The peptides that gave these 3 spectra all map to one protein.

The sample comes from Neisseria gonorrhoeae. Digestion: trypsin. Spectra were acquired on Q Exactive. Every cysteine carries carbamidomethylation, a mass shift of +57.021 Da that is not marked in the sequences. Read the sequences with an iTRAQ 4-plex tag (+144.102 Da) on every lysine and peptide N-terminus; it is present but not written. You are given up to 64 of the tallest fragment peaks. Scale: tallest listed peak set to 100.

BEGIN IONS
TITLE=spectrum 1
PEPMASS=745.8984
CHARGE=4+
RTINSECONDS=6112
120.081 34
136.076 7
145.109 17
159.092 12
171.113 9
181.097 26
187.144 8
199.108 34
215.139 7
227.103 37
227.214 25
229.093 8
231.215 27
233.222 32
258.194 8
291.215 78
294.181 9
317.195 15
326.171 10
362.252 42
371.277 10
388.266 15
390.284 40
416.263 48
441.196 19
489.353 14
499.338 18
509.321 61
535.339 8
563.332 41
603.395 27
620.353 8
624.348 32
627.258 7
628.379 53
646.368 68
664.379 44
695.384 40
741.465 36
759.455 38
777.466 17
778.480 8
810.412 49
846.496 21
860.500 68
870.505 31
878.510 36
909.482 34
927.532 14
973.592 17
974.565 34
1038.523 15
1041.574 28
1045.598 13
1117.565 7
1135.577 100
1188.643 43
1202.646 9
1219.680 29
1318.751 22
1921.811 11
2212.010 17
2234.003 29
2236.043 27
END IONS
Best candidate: TAVFTITLNNVSEPTLPEVDADFAK
Conf.: 99%
What each peak is:
m/z 291.215: y1
m/z 362.252: y2
m/z 509.321: y3
m/z 624.348: y4
m/z 695.384: y5
m/z 810.412: y6
m/z 909.482: y7
m/z 1038.523: y8
m/z 1135.577: y9
m/z 317.195: b2
m/z 416.263: b3
m/z 563.332: b4
m/z 664.379: b5
m/z 777.466: b6
m/z 878.510: b7
m/z 1219.680: b10
m/z 1318.751: b11
m/z 1117.565: y9-H2O
m/z 646.368: b5-H2O
m/z 759.455: b6-H2O
m/z 860.500: b7-H2O
m/z 973.592: b8-H2O
m/z 1202.646: b10-NH3
m/z 388.266: a3
m/z 535.339: a4
m/z 171.113: internal-AV
m/z 181.097: internal-PT-H2O
m/z 187.144: internal-TI-CO
m/z 199.108: internal-PT
m/z 215.139: internal-TI
m/z 227.103: internal-EP
m/z 229.093: internal-NN
m/z 326.171: internal-PEV
m/z 441.196: internal-PEVD
m/z 120.081: F immonium
m/z 145.109: cleaved tag

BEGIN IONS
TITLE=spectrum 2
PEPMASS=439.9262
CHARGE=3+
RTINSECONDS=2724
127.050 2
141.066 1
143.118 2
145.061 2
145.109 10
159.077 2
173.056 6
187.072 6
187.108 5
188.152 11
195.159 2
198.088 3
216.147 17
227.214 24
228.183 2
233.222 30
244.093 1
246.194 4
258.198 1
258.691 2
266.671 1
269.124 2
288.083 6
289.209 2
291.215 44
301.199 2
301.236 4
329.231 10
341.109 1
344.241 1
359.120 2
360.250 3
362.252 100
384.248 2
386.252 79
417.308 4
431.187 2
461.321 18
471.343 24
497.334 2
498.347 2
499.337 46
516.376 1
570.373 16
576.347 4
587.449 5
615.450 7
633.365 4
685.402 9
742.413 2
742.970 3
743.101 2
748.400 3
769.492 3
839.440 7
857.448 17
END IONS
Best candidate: ALGIADGDVAK
Conf.: 99%
What each peak is:
m/z 291.215: y1
m/z 362.252: y2
m/z 461.321: y3
m/z 576.347: y4
m/z 633.365: y5
m/z 748.400: y6
m/z 216.147: b1
m/z 329.231: b2
m/z 386.252: b3
m/z 499.337: b4
m/z 570.373: b5
m/z 685.402: b6
m/z 857.448: b8
m/z 344.241: y2-H2O
m/z 839.440: b8-H2O
m/z 188.152: a1
m/z 301.236: a2
m/z 471.343: a4
m/z 145.061: internal-DG-CO
m/z 159.077: internal-AD-CO
m/z 173.056: internal-DG
m/z 187.072: internal-AD
m/z 244.093: internal-ADG
m/z 288.083: internal-DGD
m/z 359.120: internal-ADGD
m/z 145.109: cleaved tag

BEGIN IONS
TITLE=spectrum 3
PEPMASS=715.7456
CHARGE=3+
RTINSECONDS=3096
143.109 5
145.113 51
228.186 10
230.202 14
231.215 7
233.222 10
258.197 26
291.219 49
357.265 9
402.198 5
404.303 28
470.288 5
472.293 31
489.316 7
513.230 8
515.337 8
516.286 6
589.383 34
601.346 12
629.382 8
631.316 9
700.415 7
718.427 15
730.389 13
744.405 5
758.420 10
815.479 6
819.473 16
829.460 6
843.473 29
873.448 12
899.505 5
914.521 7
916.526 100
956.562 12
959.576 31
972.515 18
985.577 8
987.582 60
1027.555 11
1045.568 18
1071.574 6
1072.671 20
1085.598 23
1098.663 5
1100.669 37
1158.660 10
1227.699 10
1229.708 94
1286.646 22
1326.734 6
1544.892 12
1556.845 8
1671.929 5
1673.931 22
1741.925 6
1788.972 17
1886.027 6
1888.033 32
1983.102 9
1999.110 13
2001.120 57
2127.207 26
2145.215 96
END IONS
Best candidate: LVDENKLEPTEGQIK
Conf.: 99%
What each peak is:
m/z 291.219: y1
m/z 404.303: y2
m/z 589.383: y4
m/z 718.427: y5
m/z 819.473: y6
m/z 916.526: y7
m/z 1045.568: y8
m/z 1158.660: y9
m/z 1544.892: y11
m/z 1673.931: y12
m/z 1788.972: y13
m/z 1888.033: y14
m/z 258.197: b1
m/z 357.265: b2
m/z 472.293: b3
m/z 601.346: b4
m/z 987.582: b6
m/z 1100.669: b7
m/z 1229.708: b8
m/z 1326.734: b9
m/z 1556.845: b11
m/z 1741.925: b13
m/z 515.337: y3-NH3
m/z 700.415: y5-H2O
m/z 899.505: y7-NH3
m/z 1027.555: y8-H2O
m/z 230.202: a1
m/z 1072.671: a7
m/z 629.382: internal-ENKL

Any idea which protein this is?
Trigger factor (tig, Q5F915).

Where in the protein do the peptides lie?
TAVFTITLNNVSEPTLPEVDADFAK (231-255), ALGIADGDVAK (256-266), LVDENKLEPTEGQIK (358-372).

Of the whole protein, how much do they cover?
Out of 436 residues, 51; that is 12%.